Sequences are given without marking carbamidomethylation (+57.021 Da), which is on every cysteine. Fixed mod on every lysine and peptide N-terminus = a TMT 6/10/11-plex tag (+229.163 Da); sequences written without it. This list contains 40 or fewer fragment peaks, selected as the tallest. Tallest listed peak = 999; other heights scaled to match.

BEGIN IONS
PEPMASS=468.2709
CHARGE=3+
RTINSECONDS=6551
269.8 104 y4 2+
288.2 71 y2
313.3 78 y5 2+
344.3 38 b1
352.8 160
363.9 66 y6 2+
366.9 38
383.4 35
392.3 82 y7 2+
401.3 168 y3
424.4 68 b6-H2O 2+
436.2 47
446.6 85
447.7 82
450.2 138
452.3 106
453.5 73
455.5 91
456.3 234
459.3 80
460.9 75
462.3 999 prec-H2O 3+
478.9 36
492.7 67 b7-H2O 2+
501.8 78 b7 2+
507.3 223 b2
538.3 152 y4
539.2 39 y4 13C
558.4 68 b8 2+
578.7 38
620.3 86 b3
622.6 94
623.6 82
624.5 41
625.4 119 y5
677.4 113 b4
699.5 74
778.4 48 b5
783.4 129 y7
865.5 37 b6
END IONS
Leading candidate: NYLGTSHLLR
Chance of being right: 0.99
Monoisotopic mass: 1401.7931 Da
Precursor mass error: -1.6 ppm
Backbone bonds with an ion: 8 of 9
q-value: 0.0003
Protein: Cytochrome b-c1 complex subunit 2, mitochondrial (Uqcrc2, P32551)
Residues: 74-83
Taxon: Rattus norvegicus
Neutral mass: 1401.791 Da
Specificity: one end was not made by the enzyme
Order not fixed by the main ion series: L9-R10

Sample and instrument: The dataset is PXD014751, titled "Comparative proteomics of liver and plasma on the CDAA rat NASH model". The biological source of the sample is Rattus norvegicus. Experimental condition: strain: Han Wistar (RjHan:WI); time: 12 weeks on diet; diet: CDAA and CSAA animals mixed in one TMT plex. The digestion used trypsin. The instrument in this experiment was Orbitrap Fusion Lumos; ions were fragmented by CID. Fragment m/z values are accurate only to about 0.5.